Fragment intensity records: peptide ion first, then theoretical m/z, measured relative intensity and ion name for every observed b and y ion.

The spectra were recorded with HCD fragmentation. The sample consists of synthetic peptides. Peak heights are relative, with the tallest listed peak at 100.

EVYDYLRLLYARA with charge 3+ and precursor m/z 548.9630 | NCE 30
229.118 5 b2
317.193 3 y3
431.767 9 y7++
480.257 17 y4
488.309 19 y8++
569.840 52 y9++
593.341 5 y5
627.354 74 y10++
700.366 3 b11++
706.425 4 y6
708.885 100 y11++
758.420 4 y12++

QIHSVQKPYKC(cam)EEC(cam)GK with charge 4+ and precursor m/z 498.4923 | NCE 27
147.113 14 y1
247.107 36 y4++
390.835 21 y9+++
391.644 14 y6++
493.208 7 y4
538.253 21 y13+++
583.940 57 y14+++
585.750 100 y9++
621.634 7 y15+++
649.797 14 y10++
713.826 7 y11++
782.281 7 y6

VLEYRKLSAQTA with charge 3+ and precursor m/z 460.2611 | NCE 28
191.103 74 y2
213.160 85 b2
342.202 12 b3
519.291 14 y9++
583.812 96 y10++
594.840 37 b10++
640.354 100 y11++
645.364 14 b11++
902.546 4 b7

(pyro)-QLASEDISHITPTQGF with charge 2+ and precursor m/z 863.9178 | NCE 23
166.086 4 y1
223.108 7 y2
296.160 1 b3
351.166 9 y3
383.193 2 b4
452.214 2 y4
512.235 1 b5
549.267 86 y5
589.788 3 b11++
627.262 5 b6
650.314 5 y6
740.346 1 b7
752.868 1 b14++
781.378 15 b15++
900.457 1 y8
964.437 3 b9
987.489 4 y9
1077.521 9 b10
1100.573 2 y10
1178.569 100 b11
1215.600 3 y11
1376.669 7 b13
1504.728 4 b14
1561.749 1 b15

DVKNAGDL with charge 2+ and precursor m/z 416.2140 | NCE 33
132.102 100 y1
215.103 16 b2
247.129 24 y2
343.198 7 b3
457.241 16 b4
528.278 9 b5
585.299 11 b6
617.325 69 y6
700.326 29 b7

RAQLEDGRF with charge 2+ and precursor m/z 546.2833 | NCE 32
166.086 8 y1
379.209 87 y3
463.744 19 b8++
469.288 5 b4
494.236 10 y4
598.331 16 b5
713.358 100 b6
736.362 4 y6
770.379 6 b7
864.421 5 y7
935.458 11 y8

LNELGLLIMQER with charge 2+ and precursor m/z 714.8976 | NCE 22
175.119 6 y1
228.134 32 b2
304.162 11 y2
357.177 60 b3
432.220 25 y3
470.261 36 b4
527.282 14 b5
536.813 2 y9++
563.261 70 y4
601.334 11 y10++
640.366 27 b6
658.356 8 y11++
676.345 75 y5
753.451 22 b7
789.429 75 y6
866.535 17 b8
902.513 21 y7
959.534 100 y8
997.575 8 b9
1072.618 35 y9
1125.634 3 b10
1201.661 19 y10
1254.676 2 b11

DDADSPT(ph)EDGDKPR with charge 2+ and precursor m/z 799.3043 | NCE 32
175.119 13 y1
231.061 100 b2
272.172 83 y2
302.098 58 b3
400.267 98 y3
417.125 70 b4
504.157 65 b5
547.729 39 y9++
572.315 76 y5
591.245 69 y10++
648.759 18 y11++
684.277 47 y12++
687.342 65 y6
782.224 8 b7
816.385 50 y7
1094.451 44 y9
1181.483 27 y10
1296.510 10 y11

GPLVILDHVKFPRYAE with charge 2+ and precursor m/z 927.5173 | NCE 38
148.060 4 y1
155.081 78 b2
268.166 100 b3
367.234 30 b4
382.161 2 y3
480.318 9 b5
538.262 3 y4
573.806 5 y9++
593.402 2 b6
631.320 2 y10++
635.315 39 y5
687.862 4 y11++
708.429 1 b7
744.404 3 y12++
782.383 27 y6
793.938 2 y13++
845.488 7 b8
910.478 45 y7
944.556 3 b9
1009.547 27 y8
1146.605 73 y9
1261.632 26 y10
1374.716 29 y11
1487.801 21 y12
1586.869 7 y13
1699.953 3 y14

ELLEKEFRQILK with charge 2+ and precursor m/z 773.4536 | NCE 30
243.134 100 b2
356.218 57 b3
485.261 69 b4
531.327 14 y8++
595.848 21 y9++
652.390 29 y10++
1061.647 46 y8
1190.689 42 y9
1303.773 12 y10

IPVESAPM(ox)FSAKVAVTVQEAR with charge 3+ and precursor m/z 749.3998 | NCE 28
175.119 10 y1
211.144 33 b2
246.156 13 y2
310.213 7 b3
439.255 17 b4
503.257 10 y4
550.825 7 y10++
597.324 10 b6
602.326 10 y5
687.360 10 b13++
703.373 33 y6
802.442 30 y7
825.438 80 y15++
841.412 7 b8
860.956 27 y16++
872.471 27 b17++
873.479 63 y8
904.472 60 y17++
968.993 100 y18++
972.547 43 y9
988.481 7 b9
1018.528 67 y19++
1067.054 20 y20++
1075.513 3 b10
1100.642 13 y10
1146.550 10 b11
1171.679 10 y11
1258.711 7 y12
1405.780 7 y13

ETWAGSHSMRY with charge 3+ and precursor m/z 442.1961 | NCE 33
182.081 10 y1
231.098 3 b2
347.160 55 y5++
390.677 23 y6++
419.187 57 y7++
454.706 100 y8++
469.223 17 y3
547.745 12 y9++
556.255 92 y4
598.269 1 y10++
693.314 22 y5
780.346 9 y6
837.367 32 y7
908.404 25 y8

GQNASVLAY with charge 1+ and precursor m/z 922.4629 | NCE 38
182.081 7 y1
186.087 100 b2
253.118 8 y2
300.130 39 b3
371.167 31 b4
458.199 6 b5
557.268 4 b6
670.352 1 b7